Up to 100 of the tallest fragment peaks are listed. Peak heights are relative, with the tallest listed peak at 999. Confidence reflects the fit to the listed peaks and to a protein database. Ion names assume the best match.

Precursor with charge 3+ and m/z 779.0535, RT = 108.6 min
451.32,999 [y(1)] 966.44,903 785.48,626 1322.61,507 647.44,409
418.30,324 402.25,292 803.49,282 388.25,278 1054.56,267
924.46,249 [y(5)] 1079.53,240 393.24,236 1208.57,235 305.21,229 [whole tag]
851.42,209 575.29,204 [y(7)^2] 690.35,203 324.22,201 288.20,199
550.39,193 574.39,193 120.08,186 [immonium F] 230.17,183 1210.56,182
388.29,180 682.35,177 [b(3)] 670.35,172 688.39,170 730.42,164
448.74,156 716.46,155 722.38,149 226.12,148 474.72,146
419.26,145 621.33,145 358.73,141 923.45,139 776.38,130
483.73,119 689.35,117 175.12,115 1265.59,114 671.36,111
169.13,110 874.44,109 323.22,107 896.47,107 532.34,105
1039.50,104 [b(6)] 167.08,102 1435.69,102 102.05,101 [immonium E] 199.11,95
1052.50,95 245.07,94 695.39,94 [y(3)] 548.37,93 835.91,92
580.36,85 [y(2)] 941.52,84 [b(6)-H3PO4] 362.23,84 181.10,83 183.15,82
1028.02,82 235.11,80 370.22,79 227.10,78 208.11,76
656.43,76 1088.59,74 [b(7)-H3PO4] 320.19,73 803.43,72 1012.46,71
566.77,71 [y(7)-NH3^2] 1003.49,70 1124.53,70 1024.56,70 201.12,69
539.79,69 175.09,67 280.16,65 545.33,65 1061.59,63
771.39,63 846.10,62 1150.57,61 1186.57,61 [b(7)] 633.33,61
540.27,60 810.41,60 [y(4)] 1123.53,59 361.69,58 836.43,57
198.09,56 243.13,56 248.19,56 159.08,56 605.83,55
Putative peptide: [+304.2071]-T[+79.9663]PVLEDFPQNDDEK[+304.2071]
Estimated probability: 90%
Elemental formula: C87[13C]14H158N19[15N]4O37P; Calculated monoisotopic mass: 2334.1278 Da; Explained intensity: 18%; Bond coverage: 8 of 13; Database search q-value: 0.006; Neutral mass: 2334.139 Da; Order not fixed by the main ion series: T1-V3, L4-D6, P8-Q9

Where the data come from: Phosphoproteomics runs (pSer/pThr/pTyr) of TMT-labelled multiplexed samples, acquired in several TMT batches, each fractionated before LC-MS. The protease used was trypsin. Fragmentation: HCD.